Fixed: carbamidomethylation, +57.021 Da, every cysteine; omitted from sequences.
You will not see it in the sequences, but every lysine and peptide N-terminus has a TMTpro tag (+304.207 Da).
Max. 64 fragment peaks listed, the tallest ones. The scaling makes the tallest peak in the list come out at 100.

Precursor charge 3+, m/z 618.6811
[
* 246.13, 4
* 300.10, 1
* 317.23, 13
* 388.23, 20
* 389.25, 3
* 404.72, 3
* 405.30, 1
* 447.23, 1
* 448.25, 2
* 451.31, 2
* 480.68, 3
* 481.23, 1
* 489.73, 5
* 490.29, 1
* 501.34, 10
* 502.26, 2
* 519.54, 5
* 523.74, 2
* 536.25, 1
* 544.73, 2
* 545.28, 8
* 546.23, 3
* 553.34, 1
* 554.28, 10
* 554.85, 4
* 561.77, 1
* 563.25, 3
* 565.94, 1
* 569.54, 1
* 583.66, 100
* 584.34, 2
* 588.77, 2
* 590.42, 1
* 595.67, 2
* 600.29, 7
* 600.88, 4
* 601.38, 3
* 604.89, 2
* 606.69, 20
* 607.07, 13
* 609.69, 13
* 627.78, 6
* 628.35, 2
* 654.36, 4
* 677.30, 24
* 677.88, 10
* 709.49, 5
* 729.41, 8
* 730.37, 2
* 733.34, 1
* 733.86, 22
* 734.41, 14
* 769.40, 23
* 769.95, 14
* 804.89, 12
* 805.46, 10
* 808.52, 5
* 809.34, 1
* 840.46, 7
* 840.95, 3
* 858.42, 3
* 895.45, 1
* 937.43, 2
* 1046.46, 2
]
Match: FASVVSTEEVLAAAR
Probability: 99%
Error: -0.2 ppm
Matched intensity: 40%
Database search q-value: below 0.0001
Source protein: Isochorismatase (KY5_4524c, A0A291QD41)
Measured neutral mass: 1853.021 Da
Order not shown by the fragments: F1-V4, S6-T7, A14-R15
Annotation: y2 (246.13), y3 (317.23), y4 (388.23), y4 13C (389.25), y5 (501.34), y5 13C (502.26), y10^2 (523.74), b8-18^2 (554.28), b8^2 (563.25), y6 (600.29), b9^2 (627.78), b10^2 (677.30), b4 (709.49), y7 (729.41), y7 13C (730.37), b11^2 (733.86), b12^2 (769.40), b13^2 (804.89), b5 (808.52), b5 13C (809.34), y8 (858.42)

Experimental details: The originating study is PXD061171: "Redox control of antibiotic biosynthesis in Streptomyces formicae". The sample comes from Streptomyces formicae. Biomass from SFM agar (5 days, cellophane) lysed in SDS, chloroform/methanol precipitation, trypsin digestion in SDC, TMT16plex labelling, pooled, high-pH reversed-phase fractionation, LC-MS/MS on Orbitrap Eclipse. Conditions of this sample: material: whole-cell biomass; medium: SFM agar; time: 5 days growth. The digestion used trypsin. Data were collected with CID fragmentation on Orbitrap Eclipse. Fragment masses are of low resolution, good to about 0.5 m/z.